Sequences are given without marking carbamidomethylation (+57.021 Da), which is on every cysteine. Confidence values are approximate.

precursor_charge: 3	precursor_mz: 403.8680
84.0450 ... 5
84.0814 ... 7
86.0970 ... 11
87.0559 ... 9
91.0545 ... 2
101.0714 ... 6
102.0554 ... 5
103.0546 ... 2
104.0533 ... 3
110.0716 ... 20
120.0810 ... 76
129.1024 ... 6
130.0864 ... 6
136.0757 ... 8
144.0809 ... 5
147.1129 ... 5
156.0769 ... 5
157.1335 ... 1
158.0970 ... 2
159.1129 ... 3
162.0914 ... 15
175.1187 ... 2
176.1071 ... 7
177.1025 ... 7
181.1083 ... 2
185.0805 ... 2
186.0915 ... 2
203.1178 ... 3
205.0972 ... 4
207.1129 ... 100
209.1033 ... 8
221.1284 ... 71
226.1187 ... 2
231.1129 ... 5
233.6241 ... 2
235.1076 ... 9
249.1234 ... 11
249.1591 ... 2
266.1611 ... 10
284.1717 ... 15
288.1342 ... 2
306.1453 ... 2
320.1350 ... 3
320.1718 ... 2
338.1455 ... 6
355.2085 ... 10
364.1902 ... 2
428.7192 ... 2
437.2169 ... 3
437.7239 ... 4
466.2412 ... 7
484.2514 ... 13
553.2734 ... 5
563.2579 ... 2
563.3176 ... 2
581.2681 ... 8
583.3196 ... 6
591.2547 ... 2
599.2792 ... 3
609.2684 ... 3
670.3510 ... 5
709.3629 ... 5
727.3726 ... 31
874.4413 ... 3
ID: SFTFGSVEAHK
Confidence: very strong, 99%
Could also be: none close
Mods: none; Theoretical neutral mass: 1208.5826 Da; Bond coverage: 9 of 10; Protein: Dipeptidyl peptidase 3 (dpp3, A0A8C4DG59); Organism: Dicentrarchus labrax; Precursor neutral mass: 1208.582 Da
Interpreted peaks: 84.0450 = Imm-E-H2O; 84.0814 = Imm-K-NH3; 102.0554 = Imm-E; 110.0716 = Imm-H; 120.0810 = Imm-F; 129.1024 = y1-H2O+; 130.0864 = y1-NH3+; 147.1129 = y1+; 177.1025 = int FG-CO; 181.1083 = int AH-CO; 205.0972 = int FG; 207.1129 = a2+; 209.1033 = int AH; 221.1284 = int FT-CO; 231.1129 = int FT-H2O; 233.6241 = y4-H2O++; 235.1076 = b2+; 249.1234 = int FT; 266.1611 = y2-H2O+; 284.1717 = y2+; 288.1342 = int TFG-H2O; 306.1453 = int TFG; 320.1350 = int EAH-H2O; 338.1455 = int EAH; 355.2085 = y3+; 364.1902 = y7++; 428.7192 = y8-H2O++; 437.2169 = int VEAH; 437.7239 = y8++; 466.2412 = y4-H2O+; 484.2514 = y4+; 553.2734 = y10-NH3++; 583.3196 = y5+; 609.2684 = b6-H2O+; 670.3510 = y6+; 709.3629 = y7-H2O+; 727.3726 = y7+; 874.4413 = y8+

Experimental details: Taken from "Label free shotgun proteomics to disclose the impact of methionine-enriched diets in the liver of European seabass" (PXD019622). Species of origin: Dicentrarchus labrax. The sample: material: liver; time: 85 days of feeding. The protein sample was treated with trypsin for digestion. Instrument = Q Exactive.